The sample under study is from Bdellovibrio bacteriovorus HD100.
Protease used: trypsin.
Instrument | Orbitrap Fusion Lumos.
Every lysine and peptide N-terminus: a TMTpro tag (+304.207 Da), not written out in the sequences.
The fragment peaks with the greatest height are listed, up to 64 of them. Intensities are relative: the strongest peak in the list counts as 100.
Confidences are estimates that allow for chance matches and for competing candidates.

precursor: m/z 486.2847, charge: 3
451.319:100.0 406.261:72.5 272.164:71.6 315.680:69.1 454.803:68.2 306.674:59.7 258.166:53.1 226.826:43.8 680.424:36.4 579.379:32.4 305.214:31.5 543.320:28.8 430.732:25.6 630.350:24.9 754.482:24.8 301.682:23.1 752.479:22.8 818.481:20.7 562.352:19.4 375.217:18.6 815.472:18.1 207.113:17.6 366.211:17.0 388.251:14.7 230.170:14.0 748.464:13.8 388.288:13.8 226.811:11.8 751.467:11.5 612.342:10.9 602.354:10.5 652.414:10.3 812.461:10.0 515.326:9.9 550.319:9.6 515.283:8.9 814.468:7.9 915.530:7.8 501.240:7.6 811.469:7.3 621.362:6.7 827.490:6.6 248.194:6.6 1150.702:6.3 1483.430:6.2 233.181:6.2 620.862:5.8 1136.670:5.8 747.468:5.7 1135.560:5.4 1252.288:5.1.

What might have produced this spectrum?
THSFTQK [secure]

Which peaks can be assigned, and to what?
451.319 [y1], 406.261 [b1], 272.164 [b2 2+], 315.680 [b3 2+], 306.674 [b3-H2O 2+], 680.424 [y3], 579.379 [y2], 305.214 [whole tag], 543.320 [b2], 430.732 [b5-H2O 2+], 630.350 [b3], 562.352 [y2-NH3], 612.342 [b3-H2O], 602.354 [a3], 515.326 [a2], 827.490 [y4]